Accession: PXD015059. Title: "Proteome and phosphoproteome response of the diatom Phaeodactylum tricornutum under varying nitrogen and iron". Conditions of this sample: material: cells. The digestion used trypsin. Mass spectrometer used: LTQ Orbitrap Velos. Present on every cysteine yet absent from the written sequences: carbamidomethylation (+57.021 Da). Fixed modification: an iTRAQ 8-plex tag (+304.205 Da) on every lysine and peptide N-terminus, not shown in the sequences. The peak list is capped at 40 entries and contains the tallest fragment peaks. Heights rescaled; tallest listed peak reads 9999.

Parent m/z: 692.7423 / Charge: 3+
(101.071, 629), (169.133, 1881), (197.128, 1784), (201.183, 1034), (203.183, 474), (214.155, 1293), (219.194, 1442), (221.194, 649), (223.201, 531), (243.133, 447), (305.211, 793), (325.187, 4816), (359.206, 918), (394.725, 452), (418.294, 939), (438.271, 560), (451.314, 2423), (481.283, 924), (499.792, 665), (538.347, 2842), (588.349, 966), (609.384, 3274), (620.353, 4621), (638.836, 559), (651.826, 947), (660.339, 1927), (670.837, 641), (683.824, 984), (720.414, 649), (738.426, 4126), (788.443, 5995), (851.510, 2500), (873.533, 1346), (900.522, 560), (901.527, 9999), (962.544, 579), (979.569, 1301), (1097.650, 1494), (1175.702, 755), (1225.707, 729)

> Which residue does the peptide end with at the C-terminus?
Lysine (K)

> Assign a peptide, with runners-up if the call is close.
#1 LSDPALPVQIEASK (high, 99%)

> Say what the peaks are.
101.071,immonium Q
169.133,int. PV-CO
197.128,int. PV
243.133,int. IE
305.211,whole tag
325.187,int. PVQ
418.294,b1+
438.271,int. LPVQ
451.314,y1+
481.283,y6-H2O++
538.347,y2+
588.349,y8++
609.384,y3+
620.353,b3+
720.414,y4-H2O+
738.426,y4+
788.443,b5+
851.510,y5+
873.533,a6+
901.527,b6+
962.544,y6-NH3+
979.569,y6+
1097.650,b8+
1225.707,b9+

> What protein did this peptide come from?
Importin N-terminal domain-containing protein (PHATRDRAFT_26387, B7FVE6), residues 545 to 558.

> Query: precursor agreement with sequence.
The m/z calculates to 692.7435, so the error is -1.8 ppm.

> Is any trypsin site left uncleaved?
Zero.